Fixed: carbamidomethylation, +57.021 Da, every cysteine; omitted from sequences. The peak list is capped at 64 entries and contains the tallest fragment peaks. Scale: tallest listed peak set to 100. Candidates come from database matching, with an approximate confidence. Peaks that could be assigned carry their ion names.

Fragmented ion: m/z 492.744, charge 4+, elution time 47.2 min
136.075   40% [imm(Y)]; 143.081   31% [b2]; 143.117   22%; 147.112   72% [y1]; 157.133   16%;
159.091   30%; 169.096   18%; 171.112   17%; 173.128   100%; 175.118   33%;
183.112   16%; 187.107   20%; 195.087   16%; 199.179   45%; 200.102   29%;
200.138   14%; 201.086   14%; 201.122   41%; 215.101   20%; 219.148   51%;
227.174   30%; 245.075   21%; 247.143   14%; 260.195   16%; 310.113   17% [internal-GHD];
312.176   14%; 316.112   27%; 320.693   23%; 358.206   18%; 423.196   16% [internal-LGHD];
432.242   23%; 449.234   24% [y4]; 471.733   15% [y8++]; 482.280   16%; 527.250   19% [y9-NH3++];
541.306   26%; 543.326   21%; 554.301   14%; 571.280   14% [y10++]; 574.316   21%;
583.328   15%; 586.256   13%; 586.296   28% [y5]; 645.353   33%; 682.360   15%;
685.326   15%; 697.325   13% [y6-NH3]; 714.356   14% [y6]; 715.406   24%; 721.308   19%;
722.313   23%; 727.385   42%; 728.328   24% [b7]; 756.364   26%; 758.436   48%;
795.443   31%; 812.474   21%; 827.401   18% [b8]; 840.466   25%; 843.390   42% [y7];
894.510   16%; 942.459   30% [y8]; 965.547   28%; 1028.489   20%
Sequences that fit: {"AALGHDYVAQVEQHSSQK": 0.99}
Share of listed intensity explained: 26%; Cleavages seen: 9 of 17; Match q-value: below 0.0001; From protein: Hematopoietic cell-specific Lyn substrate 1 (hcls1, A0A671W328); Position in protein: 95-112; Taxon: Sparus aurata; Observed mass: 1966.947 Da; Residues whose order the peaks leave open: L3-Y7, A9-Q10, S15-Q17

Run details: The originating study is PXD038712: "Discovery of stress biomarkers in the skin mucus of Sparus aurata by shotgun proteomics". The analysed material came from Sparus aurata. Peptides were generated by digestion with trypsin. Instrument: Q Exactive.